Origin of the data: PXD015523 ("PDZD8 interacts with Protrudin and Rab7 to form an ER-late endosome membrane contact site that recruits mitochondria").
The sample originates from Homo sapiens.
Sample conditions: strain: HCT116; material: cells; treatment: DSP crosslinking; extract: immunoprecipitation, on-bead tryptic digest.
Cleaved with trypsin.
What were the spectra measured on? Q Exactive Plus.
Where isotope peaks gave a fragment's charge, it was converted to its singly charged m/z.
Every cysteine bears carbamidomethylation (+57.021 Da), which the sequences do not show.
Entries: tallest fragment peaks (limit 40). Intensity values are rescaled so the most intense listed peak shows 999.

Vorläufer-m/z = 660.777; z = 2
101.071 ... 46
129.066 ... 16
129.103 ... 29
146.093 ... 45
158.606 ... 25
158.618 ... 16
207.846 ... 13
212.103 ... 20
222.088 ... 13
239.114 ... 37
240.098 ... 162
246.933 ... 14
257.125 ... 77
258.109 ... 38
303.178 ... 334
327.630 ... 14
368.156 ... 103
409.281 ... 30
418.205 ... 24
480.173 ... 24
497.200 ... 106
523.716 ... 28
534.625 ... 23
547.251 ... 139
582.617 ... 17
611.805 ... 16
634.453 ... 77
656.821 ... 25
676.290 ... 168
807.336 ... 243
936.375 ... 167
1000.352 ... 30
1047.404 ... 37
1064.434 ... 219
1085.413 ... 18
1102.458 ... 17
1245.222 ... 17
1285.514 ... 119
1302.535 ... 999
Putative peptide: QQQEMEEDQR 99%
Modifications: none | Calculated monoisotopic mass: 1319.5412 Da | Bonds covered: 7 of 9 | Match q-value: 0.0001 | Residues the ladder does not order: Q9-R10
Peak assignments:
- y2, 303.18
- y6, 807.34
- y8, 1064.43
- y5, 676.29
- y7, 936.38
- b2-NH3, 240.10
- y4, 547.25
- b4-NH3, 497.20
- b3-NH3, 368.16
- b2, 257.13
- a1, 101.07
- internal-QE, 258.11
- b2-H2O, 239.11
- y8-NH3, 1047.40
- y8-H2O^2, 523.72
- y3, 418.21